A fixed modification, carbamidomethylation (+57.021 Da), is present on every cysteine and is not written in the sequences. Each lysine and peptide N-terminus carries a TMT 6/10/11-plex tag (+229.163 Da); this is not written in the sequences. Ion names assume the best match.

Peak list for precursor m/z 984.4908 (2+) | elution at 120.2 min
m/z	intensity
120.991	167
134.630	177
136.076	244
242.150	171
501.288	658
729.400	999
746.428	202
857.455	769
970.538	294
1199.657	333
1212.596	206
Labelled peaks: b3 501.288; b5 729.400; b6 857.455; b7 970.538; y2-H2O 242.150; imm. Y 136.076
Best match: GVDLDQLLDMSYEQL (confidence 90%)
Modified residues: only the fixed ones
Chemical formula: C83[13C]4H139N18[15N]O30S
Theoretical neutral mass: 1966.9760 Da
Mass error: -4.6 ppm
Bonds covered: 4 of 14
Taxon: Danio rerio
Specificity: one end was not made by the enzyme

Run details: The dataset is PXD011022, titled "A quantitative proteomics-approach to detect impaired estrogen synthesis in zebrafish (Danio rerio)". Organism(s): Danio rerio. Conditions of this sample: material: liver; time: 21 days exposure. The peptides come from proteins digested with trypsin. Instrument used: Q Exactive.